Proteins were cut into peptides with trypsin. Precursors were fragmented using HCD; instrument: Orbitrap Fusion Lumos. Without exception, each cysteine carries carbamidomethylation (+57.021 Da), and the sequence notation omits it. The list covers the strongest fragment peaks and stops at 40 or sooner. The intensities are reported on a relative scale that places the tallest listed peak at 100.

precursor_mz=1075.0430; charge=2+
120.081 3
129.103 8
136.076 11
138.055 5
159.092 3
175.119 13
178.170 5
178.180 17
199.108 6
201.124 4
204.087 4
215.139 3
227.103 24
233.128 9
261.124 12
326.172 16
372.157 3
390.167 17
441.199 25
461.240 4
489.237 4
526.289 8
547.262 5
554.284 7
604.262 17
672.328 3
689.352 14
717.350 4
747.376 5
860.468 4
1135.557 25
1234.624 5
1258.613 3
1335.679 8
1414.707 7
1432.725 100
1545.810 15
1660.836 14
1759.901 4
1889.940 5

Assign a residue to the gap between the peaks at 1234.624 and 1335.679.
Observed difference: 101.055. Matching residue: threonine (T). Residue mass: 101.048.

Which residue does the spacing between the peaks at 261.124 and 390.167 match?
The two peaks differ by 129.043; this matches glutamate (E), residue mass 129.043.

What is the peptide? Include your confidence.
YPEVDLPTVGSMLSIWADR
Assignment confidence: secure, 99%

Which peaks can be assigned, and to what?
y13 (1432.725) | internal PEVD (441.199) | y10 (1135.557) | internal PE (227.103) | b3 (390.167) | b5 (604.262) | internal PEV (326.172) | y14 (1545.810) | y15 (1660.836) | a6 (689.352) | y1 (175.119) | b2 (261.124) | Y immonium (136.076) | a2 (233.128) | y12 (1335.679) | internal PEVDL (554.284) | y13-H2O (1414.707) | internal PT (199.108) | y6 (747.376) | y4 (547.262) | y11 (1234.624) | b4 (489.237) | internal TV (201.124) | y16 (1759.901) | b6 (717.350) | a4 (461.240) | y7 (860.468) | W immonium (159.092) | b3-H2O (372.157)

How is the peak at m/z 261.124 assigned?
m/z 261.124 represents b2, namely the first 2 residues (YP), charge 1+.

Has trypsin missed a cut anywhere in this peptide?
Missed sites: 0.

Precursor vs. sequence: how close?
The deviation from the calculated m/z of 1075.0353 is +7.1 ppm.

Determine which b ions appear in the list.
b2, b3, b4, b5 and b6.